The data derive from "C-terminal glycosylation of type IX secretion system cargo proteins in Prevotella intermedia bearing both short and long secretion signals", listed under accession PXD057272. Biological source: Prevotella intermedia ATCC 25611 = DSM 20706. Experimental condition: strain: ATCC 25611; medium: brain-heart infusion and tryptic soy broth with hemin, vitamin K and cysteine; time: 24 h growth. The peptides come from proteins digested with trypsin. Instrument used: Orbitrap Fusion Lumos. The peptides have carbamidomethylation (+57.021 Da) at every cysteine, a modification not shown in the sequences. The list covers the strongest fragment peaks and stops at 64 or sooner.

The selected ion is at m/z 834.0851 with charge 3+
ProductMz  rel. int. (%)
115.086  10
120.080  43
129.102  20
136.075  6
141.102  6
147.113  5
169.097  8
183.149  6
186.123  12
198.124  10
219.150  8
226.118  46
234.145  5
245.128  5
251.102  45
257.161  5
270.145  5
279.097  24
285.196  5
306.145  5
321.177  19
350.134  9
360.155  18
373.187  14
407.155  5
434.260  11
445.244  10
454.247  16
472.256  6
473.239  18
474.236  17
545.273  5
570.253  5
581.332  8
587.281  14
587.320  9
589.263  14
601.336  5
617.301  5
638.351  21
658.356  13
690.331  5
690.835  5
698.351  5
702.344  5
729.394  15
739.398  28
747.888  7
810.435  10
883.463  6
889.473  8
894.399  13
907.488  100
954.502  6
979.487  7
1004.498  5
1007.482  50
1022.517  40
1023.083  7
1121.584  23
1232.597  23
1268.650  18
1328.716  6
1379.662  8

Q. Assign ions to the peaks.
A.
y1 +K: 147.113
y2 +S: 234.145
y3 +S: 321.177
y4 +I: 434.260
y5 +F: 581.332
y6 +G: 638.351
y7 +T: 739.398
y8 +A: 810.435
y9 +P: 907.488
y9^2: 454.247
y10 +D: 1022.517
y11 +V: 1121.584
y12 +F: 1268.650
b2 +DY: 279.097
b3 +A: 350.134
b4 +G: 407.155
b8: 894.399
b9 +L: 1007.482
b11 +PQ: 1232.597
b12 +F: 1379.662
b12^2: 690.331
y1-H2O: 129.102
y9-H2O: 889.473
y9-H2O^2: 445.244
y10-H2O: 1004.498
a2: 251.102
a9: 979.487
int. PA-CO: 141.102
int. PA: 169.097
int. GK: 186.123
int. PQ-CO: 198.124
int. PQ: 226.118
int. PF: 245.128
int. AGK: 257.161
int. PAT: 270.145
int. TGF: 306.145
int. PFD: 360.155
int. PQF: 373.187
int. PQFV: 472.256
int. PFDL: 473.239
int. PATGF: 474.236
int. PQFVD: 587.281
int. PATGFI: 587.320
int. PFDLPQ: 698.351
F immonium: 120.080
Y immonium: 136.075
b12^2 M+1: 690.835

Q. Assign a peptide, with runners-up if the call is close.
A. DYAGKPFDLPQFVDPATGFISSK (high)